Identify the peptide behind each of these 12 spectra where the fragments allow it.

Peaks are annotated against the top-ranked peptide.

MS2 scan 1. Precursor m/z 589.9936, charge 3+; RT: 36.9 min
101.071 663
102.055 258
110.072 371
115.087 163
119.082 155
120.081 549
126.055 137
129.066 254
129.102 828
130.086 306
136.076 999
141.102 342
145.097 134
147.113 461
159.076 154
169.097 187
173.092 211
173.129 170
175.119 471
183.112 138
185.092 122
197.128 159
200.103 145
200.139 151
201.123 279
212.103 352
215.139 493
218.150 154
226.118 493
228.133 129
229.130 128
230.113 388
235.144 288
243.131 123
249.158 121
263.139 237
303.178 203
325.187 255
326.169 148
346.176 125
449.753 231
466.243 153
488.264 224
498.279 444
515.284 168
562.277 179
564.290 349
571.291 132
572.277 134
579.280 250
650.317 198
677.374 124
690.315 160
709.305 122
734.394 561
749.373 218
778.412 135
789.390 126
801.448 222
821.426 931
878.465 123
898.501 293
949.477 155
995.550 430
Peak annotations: nothing assigned
What it could be: no peptide assigned

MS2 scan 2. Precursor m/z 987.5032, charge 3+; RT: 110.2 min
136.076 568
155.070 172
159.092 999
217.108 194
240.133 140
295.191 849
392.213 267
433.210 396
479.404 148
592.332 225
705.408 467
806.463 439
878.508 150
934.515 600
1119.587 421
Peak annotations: nothing assigned
What it could be: unidentified

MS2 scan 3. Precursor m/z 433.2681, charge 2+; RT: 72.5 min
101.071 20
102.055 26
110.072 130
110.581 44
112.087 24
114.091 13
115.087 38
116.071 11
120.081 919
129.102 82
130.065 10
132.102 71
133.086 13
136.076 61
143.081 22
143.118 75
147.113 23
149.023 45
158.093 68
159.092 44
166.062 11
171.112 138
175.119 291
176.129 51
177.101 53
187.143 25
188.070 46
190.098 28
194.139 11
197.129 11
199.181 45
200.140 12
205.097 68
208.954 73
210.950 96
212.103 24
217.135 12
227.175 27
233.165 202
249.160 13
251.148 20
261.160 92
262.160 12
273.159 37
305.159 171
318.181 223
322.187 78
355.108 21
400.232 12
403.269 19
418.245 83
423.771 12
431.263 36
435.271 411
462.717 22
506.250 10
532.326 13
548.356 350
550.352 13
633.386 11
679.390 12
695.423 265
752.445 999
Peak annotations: nothing assigned
What it could be: no reliable match

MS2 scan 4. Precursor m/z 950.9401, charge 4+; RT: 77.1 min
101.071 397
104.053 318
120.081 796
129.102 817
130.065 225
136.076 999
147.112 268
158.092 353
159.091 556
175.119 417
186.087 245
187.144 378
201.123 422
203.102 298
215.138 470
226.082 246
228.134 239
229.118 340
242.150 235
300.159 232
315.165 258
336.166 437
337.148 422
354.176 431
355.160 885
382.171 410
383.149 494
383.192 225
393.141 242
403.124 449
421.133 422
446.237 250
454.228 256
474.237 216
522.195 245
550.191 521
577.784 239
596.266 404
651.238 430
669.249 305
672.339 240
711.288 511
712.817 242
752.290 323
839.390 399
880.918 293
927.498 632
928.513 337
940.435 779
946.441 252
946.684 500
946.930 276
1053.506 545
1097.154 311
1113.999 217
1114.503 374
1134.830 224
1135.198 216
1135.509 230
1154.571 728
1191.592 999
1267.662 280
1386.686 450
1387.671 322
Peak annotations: nothing assigned
What it could be: unknown

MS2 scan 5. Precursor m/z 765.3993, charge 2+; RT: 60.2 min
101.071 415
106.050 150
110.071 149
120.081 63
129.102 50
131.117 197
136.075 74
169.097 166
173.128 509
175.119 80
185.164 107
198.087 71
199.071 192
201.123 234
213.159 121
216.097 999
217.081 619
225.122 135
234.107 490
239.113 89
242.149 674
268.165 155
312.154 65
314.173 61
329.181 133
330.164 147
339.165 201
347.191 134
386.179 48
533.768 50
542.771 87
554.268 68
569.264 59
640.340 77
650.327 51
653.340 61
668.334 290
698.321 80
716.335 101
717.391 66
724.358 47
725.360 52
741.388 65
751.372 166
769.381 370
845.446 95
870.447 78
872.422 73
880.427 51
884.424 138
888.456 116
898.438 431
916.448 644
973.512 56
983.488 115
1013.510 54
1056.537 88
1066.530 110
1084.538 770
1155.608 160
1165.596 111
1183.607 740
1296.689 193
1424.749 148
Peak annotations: nothing assigned
What it could be: unknown

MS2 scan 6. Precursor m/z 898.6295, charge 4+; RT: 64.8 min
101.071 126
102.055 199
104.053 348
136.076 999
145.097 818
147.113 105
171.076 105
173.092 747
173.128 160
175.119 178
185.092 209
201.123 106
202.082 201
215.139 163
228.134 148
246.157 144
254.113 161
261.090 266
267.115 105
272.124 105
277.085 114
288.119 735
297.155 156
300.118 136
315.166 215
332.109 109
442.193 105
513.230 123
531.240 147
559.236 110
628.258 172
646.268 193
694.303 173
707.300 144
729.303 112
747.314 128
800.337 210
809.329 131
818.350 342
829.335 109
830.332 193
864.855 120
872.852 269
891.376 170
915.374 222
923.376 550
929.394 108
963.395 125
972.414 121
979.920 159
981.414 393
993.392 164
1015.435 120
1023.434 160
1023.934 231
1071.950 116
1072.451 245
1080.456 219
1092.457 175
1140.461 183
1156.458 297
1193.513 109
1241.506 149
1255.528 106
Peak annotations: nothing assigned
What it could be: unidentified

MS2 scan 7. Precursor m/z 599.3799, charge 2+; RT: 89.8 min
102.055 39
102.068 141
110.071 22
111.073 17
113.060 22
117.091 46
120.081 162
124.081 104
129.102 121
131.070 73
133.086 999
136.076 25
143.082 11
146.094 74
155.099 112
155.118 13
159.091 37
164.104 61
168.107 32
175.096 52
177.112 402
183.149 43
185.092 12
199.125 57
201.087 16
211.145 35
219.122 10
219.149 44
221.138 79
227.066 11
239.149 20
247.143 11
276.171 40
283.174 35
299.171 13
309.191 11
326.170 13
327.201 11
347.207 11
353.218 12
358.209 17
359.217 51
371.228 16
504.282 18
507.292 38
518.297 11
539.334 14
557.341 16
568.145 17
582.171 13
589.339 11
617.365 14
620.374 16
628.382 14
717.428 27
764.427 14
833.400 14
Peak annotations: nothing assigned
What it could be: no peptide assigned

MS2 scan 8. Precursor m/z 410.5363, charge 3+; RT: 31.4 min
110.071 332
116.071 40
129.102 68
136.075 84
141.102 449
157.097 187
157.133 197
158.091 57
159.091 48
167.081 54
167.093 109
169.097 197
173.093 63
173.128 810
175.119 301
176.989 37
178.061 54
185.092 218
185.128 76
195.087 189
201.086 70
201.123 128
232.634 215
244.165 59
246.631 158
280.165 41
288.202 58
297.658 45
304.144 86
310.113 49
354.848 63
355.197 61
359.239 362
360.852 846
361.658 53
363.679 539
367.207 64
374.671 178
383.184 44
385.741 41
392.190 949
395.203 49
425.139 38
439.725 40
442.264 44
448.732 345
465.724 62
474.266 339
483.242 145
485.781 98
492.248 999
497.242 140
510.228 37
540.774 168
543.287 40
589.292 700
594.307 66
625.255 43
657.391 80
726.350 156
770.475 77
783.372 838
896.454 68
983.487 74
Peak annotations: nothing assigned
What it could be: not identified

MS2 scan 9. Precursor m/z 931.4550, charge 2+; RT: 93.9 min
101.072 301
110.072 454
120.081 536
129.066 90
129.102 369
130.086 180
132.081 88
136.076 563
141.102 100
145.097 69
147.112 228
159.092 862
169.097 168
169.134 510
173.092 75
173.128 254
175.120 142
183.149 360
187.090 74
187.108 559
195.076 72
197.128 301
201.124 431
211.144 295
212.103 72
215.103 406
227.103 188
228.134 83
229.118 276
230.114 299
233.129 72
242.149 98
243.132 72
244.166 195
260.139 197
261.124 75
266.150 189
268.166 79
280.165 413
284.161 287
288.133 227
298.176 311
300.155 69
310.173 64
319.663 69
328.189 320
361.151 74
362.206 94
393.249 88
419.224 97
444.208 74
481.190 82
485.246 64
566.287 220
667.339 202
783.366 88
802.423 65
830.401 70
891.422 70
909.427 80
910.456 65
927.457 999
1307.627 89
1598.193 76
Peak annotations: nothing assigned
What it could be: unidentified

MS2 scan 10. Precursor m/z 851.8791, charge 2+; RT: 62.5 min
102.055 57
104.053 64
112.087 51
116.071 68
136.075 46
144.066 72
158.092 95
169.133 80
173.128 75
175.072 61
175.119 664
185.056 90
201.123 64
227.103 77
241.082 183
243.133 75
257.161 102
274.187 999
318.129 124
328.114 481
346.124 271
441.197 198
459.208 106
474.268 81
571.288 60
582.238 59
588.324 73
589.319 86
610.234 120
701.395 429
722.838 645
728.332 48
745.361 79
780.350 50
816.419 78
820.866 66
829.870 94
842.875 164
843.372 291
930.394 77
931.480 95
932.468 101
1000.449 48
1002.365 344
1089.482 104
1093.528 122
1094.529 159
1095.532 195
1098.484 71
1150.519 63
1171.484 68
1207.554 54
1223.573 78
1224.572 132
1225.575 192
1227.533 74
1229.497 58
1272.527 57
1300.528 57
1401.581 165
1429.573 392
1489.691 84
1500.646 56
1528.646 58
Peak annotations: nothing assigned
What it could be: unidentified

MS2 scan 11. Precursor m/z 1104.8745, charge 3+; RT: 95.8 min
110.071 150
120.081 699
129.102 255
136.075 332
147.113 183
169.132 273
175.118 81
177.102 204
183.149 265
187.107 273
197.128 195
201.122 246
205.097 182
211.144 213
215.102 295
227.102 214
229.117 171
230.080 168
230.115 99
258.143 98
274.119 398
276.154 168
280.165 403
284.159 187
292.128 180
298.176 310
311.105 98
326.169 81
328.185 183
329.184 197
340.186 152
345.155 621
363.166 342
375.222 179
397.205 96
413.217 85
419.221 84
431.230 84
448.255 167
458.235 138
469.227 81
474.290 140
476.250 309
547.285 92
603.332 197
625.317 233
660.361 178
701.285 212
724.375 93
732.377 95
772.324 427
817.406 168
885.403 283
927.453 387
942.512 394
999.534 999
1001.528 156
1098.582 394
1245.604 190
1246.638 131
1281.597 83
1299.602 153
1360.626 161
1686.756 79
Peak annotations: nothing assigned
What it could be: none found

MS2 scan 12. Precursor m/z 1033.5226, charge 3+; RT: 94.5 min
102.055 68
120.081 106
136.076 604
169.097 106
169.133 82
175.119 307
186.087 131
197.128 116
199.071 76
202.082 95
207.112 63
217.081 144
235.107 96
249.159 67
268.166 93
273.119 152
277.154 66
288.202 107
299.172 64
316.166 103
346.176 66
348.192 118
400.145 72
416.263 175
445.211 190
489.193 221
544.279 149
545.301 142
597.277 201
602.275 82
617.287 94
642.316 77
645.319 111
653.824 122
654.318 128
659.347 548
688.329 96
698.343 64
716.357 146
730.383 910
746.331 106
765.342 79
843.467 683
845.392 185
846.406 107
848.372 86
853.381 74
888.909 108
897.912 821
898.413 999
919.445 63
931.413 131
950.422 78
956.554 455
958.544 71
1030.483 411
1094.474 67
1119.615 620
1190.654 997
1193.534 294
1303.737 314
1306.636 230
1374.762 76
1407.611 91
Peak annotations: nothing assigned
What it could be: no confident match

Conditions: Sample: Drosophila melanogaster. Proteolytic enzyme: trypsin. Measured on Q Exactive (HCD).